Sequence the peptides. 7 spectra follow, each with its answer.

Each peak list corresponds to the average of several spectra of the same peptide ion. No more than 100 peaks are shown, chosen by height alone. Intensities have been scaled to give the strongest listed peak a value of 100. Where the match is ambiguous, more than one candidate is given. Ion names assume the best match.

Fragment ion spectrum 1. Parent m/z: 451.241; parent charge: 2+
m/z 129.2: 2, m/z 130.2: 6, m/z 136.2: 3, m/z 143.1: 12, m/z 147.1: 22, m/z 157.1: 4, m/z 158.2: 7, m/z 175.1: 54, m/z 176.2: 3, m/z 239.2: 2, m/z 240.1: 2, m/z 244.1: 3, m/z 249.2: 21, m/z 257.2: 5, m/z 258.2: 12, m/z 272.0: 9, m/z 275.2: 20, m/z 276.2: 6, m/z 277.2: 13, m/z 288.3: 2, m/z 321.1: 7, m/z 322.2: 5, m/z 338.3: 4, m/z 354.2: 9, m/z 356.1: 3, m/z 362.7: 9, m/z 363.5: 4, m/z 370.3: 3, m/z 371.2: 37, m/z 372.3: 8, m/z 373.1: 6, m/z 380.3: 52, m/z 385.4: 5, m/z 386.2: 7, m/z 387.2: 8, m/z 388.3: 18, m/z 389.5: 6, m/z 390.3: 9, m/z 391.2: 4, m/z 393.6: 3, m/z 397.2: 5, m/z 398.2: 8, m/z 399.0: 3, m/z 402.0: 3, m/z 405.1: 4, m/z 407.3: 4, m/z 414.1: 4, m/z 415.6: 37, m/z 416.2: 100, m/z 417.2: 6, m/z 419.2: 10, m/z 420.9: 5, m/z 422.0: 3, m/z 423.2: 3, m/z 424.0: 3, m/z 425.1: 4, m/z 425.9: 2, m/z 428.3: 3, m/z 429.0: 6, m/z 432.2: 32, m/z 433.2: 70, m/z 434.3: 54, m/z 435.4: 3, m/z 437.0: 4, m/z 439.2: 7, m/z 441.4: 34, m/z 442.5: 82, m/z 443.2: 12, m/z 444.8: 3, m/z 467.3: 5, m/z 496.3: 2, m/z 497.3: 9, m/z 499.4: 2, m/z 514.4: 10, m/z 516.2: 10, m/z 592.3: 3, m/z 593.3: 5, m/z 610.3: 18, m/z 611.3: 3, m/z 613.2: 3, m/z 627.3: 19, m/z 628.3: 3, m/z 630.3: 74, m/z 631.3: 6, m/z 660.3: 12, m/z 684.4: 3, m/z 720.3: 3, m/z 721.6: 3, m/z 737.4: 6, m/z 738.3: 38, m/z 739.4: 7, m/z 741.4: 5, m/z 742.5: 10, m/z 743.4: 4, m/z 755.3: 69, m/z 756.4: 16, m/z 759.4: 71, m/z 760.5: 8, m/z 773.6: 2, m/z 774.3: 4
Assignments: 147.1 [y_1], 275.2 [y_2], 388.3 [y_3], 516.2 [y_4], 630.3 [y_5], 759.4 [y_6], 380.3 [y_6 2+], 416.2 [y_7 2+], 143.1 [b_2], 272.0 [b_3], 386.2 [b_4], 627.3 [b_6], 755.3 [b_7], 257.2 [y_2-H2O], 741.4 [y_6-H2O], 496.3 [b_5-H2O], 610.3 [b_6-NH3], 737.4 [b_7-H2O], 738.3 [b_7-NH3], 244.1 [a_3], 371.2 [y_3-NH3 or y_6-H2O 2+], 442.5 [prec-H2O 2+], 611.3 [b_6-NH3 M+1], 628.3 [b_6 M+1], 631.3 [y_5 M+1], 739.4 [b_7-NH3 M+1], 756.4 [b_7 M+1], 760.5 [y_6 M+1]
Top hit: AAENQIQK [very high]

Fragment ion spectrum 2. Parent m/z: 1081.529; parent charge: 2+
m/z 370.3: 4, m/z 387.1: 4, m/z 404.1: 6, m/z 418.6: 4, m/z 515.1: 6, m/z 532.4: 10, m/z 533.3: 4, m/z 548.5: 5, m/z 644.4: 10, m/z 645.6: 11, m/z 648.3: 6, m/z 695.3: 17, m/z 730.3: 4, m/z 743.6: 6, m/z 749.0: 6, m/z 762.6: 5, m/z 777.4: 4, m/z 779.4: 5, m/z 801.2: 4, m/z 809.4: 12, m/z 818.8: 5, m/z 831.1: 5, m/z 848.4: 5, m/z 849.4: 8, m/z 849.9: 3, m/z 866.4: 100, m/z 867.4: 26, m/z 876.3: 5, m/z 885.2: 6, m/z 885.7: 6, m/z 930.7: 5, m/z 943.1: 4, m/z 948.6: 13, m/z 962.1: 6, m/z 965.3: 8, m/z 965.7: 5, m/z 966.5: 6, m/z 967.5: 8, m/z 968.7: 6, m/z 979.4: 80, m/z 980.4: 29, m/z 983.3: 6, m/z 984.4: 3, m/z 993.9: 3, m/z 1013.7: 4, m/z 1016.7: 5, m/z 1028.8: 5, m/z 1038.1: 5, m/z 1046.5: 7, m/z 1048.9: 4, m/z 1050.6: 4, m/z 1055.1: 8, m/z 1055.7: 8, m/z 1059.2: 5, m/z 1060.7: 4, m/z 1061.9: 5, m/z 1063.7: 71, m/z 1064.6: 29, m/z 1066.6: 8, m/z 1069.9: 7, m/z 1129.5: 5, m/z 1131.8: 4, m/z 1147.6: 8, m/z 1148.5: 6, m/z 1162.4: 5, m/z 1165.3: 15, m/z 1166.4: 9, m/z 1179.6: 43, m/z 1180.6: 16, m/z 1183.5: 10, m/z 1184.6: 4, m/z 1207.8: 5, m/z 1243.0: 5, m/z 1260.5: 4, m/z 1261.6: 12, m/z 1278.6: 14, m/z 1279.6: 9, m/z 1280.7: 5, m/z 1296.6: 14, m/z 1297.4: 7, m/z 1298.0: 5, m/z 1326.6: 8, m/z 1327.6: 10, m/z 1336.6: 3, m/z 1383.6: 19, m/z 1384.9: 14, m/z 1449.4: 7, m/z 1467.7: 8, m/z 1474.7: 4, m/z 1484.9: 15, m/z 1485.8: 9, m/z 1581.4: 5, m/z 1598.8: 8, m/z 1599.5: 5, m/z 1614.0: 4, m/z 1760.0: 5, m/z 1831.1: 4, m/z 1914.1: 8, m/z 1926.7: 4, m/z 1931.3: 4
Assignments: 404.1 [y_4], 532.4 [y_5], 695.3 [y_6], 809.4 [y_7], 866.4 [y_8], 979.4 [y_9], 1179.6 [y_11], 1326.6 [y_12], 1383.6 [y_13], 1484.9 [y_14], 1598.8 [y_15], 779.4 [b_7], 983.3 [b_9], 1183.5 [b_11], 1296.6 [b_12], 387.1 [y_4-NH3], 848.4 [y_8-H2O], 849.4 [y_8-NH3], 965.3 [b_9-H2O], 1066.6 [b_10-H2O], 1278.6 [b_12-H2O], 1336.6 [b_13-NH3], 533.3 [y_5 M+1], 867.4 [y_8 M+1], 980.4 [y_9 M+1], 984.4 [b_9 M+1], 1180.6 [y_11 M+1], 1184.6 [b_11 M+1], 1297.4 [b_12 M+1], 1485.8 [y_14 M+1]
Top hit: FLDSTNTGFTVLGNYQTAGR [very high]

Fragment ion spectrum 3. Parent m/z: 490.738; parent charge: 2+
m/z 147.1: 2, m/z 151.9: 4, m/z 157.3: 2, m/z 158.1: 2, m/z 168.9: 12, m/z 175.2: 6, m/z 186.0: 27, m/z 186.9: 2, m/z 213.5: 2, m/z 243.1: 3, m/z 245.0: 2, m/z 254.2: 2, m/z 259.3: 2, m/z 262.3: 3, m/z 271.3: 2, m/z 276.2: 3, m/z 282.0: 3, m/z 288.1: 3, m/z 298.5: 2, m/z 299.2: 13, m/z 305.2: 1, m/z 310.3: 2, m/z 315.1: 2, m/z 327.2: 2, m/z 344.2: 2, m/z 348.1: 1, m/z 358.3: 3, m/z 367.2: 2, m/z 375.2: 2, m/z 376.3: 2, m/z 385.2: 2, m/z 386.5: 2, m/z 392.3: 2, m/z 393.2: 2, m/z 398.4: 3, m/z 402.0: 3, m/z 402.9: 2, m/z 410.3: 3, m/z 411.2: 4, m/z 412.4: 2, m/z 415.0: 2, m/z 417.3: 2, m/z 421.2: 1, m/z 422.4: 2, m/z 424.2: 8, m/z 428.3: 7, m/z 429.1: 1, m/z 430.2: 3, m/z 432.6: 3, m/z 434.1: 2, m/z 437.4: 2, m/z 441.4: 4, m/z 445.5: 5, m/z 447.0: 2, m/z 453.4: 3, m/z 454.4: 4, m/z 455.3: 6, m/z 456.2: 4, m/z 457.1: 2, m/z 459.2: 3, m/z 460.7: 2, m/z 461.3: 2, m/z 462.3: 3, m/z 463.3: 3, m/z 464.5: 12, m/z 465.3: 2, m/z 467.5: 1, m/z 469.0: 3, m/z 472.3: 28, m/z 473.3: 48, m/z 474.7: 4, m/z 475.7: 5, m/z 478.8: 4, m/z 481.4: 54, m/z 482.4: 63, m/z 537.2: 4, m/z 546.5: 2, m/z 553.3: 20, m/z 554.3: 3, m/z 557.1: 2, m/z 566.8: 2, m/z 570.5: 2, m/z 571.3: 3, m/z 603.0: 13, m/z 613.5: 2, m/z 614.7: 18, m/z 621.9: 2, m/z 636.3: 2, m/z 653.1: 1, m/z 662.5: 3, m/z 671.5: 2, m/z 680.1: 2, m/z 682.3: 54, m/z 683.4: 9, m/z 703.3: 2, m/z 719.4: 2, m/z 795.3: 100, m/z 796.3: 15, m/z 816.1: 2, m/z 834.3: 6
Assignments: 147.1 [y_1], 367.2 [y_3], 424.2 [y_4], 553.3 [y_5], 682.3 [y_6], 795.3 [y_7], 186.0 [b_2], 299.2 [b_3], 428.3 [b_4], 834.3 [b_8], 168.9 [b_2-NH3], 411.2 [b_4-NH3], 158.1 [a_2], 481.4 [prec-H2O 2+], 429.1 [b_4 M+1], 554.3 [y_5 M+1], 683.4 [y_6 M+1], 796.3 [y_7 M+1]
Top hit: GQLEEGGYK [very high]

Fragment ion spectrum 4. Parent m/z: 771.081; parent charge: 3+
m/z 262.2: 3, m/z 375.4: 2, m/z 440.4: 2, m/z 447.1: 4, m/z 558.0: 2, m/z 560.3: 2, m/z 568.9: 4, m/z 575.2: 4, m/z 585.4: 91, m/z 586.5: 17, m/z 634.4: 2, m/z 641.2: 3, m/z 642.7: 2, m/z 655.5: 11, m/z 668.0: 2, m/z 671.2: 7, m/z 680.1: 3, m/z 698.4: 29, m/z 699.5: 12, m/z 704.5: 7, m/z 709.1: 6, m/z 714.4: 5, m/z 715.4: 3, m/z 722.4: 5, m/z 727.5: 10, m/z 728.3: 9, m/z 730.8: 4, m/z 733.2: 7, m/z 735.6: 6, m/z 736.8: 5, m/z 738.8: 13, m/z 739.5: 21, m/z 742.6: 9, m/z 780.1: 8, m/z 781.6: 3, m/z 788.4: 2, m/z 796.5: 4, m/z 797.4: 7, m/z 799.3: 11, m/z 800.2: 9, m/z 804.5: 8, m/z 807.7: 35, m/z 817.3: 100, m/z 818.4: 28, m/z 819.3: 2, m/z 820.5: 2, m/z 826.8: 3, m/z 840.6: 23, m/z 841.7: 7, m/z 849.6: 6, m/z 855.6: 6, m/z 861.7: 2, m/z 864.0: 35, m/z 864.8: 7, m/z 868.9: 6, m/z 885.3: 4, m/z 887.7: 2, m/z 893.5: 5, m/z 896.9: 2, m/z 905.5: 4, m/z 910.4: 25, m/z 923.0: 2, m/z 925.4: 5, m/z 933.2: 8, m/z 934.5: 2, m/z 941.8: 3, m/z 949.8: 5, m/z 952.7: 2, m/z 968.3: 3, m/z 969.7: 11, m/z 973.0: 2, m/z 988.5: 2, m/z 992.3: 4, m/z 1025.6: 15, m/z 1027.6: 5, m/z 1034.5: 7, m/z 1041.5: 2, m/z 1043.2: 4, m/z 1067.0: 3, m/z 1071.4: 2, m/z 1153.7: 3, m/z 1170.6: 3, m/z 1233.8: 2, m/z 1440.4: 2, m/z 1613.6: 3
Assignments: 262.2 [y_2], 375.4 [y_3], 585.4 [y_5], 698.4 [y_6], 840.6 [y_8], 969.7 [y_9], 1170.6 [y_11], 804.5 [y_15 2+], 933.2 [y_17 2+], 575.2 [b_5], 704.5 [b_6], 817.3 [b_7], 1027.6 [b_9], 807.7 [b_15 2+], 864.0 [b_16 2+], 1025.6 [b_19 2+], 799.3 [b_7-H2O], 727.5 [b_13-H2O 2+], 586.5 [y_5 M+1], 818.4 [b_7 M+1], 841.7 [y_8 M+1]
Top hit: GFLEQEIPLNNSEAALPLLSR [very high]

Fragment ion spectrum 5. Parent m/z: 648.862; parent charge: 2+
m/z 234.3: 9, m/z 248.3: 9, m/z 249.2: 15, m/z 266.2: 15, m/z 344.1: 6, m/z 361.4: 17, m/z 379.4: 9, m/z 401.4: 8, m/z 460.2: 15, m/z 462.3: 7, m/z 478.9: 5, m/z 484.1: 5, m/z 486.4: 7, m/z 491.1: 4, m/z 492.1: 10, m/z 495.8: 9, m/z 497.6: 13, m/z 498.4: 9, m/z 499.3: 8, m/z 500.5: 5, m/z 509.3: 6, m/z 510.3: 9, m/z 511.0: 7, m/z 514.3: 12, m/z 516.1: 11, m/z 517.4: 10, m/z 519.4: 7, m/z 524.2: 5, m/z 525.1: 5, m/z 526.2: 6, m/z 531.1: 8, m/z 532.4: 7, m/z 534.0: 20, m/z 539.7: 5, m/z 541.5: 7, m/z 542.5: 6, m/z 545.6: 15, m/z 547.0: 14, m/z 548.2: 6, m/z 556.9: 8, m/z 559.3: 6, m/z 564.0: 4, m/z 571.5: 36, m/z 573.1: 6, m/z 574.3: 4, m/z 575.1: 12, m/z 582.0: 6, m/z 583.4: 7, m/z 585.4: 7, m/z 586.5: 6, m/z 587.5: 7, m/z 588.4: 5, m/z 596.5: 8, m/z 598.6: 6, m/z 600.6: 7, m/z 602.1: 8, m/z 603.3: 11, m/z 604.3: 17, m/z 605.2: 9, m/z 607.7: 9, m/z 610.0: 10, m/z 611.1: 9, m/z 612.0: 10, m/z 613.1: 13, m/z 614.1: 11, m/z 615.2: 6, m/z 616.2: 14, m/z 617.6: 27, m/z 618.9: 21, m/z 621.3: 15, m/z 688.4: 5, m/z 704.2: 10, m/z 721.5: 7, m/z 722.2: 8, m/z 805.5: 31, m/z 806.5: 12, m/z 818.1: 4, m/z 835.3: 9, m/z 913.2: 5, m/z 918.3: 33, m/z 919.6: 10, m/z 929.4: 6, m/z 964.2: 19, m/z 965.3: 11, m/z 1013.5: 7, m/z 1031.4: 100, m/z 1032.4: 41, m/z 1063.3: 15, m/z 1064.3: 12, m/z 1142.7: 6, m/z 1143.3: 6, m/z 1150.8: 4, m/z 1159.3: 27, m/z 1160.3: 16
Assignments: 704.2 [y_6], 805.5 [y_7], 918.3 [y_8], 1031.4 [y_9], 516.1 [y_9 2+], 1159.3 [y_10], 492.1 [b_4], 722.2 [b_6], 835.3 [b_7], 964.2 [b_8], 1063.3 [b_9], 1013.5 [y_9-H2O], 575.1 [y_5 or b_5-H2O], 806.5 [y_7 M+1], 965.3 [b_8 M+1], 1032.4 [y_9 M+1], 1064.3 [b_9 M+1], 1160.3 [y_10 M+1]
Top hit: HQLLTELEVSK [very high]

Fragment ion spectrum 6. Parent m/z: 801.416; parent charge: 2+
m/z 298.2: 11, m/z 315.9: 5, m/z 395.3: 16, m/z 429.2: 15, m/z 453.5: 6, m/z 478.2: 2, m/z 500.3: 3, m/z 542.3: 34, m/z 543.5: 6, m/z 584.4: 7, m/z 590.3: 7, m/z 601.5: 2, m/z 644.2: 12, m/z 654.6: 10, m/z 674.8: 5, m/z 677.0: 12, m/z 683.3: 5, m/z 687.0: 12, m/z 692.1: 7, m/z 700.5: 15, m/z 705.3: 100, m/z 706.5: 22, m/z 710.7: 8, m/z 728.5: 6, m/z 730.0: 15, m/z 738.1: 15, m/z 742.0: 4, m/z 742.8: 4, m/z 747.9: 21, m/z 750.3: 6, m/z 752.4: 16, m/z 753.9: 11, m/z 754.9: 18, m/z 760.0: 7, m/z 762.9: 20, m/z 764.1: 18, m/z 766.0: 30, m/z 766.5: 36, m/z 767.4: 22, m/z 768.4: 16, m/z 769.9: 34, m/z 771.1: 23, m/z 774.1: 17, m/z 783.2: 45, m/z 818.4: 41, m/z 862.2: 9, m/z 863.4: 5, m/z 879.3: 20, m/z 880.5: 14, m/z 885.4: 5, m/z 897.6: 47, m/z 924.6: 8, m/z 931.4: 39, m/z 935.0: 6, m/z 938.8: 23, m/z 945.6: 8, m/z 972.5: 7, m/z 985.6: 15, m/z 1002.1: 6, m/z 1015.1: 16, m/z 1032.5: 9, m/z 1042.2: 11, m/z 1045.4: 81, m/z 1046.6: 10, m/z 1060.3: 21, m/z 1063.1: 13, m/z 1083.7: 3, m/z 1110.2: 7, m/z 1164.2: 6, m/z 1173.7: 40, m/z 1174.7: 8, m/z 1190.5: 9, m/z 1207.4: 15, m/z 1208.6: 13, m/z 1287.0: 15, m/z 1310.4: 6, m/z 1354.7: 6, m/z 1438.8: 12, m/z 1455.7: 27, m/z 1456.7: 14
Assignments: 395.3 [y_3], 542.3 [y_4], 705.3 [y_5], 818.4 [y_6], 931.4 [y_7], 1045.4 [y_8], 1173.7 [y_9], 700.5 [y_11 2+], 429.2 [b_4], 897.6 [b_8], 1207.4 [b_10], 1354.7 [b_11], 1455.7 [b_12], 298.2 [b_3-H2O], 766.5 [b_7-H2O], 1190.5 [b_10-NH3], 1438.8 [b_12-NH3], 1046.6 [y_8 M+1], 1174.7 [y_9 M+1], 1208.6 [b_10 M+1], 1456.7 [b_12 M+1]
Top hit: DSLLQNLLYM[Oxidation]FTK [very high]

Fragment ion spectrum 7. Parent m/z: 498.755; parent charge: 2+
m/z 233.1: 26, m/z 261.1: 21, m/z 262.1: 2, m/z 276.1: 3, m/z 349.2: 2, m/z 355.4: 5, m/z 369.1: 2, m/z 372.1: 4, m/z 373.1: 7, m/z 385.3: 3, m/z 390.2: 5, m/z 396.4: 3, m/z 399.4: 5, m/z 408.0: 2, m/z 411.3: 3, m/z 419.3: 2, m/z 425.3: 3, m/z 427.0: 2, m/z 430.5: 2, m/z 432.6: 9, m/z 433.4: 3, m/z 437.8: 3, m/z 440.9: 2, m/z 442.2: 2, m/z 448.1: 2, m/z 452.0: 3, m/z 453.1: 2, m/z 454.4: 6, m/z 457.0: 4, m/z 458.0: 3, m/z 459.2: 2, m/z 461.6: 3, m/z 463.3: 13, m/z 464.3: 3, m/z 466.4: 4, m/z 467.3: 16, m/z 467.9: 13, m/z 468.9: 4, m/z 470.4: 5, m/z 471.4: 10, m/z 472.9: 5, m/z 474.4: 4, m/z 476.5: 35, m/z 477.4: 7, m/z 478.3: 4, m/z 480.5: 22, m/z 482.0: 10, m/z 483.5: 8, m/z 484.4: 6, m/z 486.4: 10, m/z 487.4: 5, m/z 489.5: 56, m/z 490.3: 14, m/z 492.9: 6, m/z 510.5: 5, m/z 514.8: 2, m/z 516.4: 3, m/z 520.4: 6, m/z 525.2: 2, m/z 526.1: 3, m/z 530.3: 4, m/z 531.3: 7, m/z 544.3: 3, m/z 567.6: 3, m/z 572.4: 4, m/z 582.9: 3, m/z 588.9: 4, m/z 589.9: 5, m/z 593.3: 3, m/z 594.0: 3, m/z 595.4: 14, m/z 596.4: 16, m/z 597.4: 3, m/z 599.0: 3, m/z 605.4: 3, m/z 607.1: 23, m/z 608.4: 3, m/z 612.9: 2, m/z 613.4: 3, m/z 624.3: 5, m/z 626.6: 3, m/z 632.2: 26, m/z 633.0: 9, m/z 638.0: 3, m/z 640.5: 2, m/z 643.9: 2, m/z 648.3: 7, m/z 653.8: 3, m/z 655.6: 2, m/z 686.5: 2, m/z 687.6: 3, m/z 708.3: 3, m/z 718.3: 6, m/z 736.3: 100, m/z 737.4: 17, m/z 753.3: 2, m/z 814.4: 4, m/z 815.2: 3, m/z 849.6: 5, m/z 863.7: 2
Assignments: 276.1 [y_2], 607.1 [y_5], 736.3 [y_6], 261.1 [b_2], 390.2 [b_3], 624.3 [b_5], 372.1 [b_3-H2O], 233.1 [a_2], 489.5 [prec-H2O 2+], 737.4 [y_6 M+1]
Top hit: FLESFPEK [very high]

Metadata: The material is from Schizosaccharomyces pombe. MS/MS fragmentation: CID. Fragment m/z values are accurate only to about 0.5.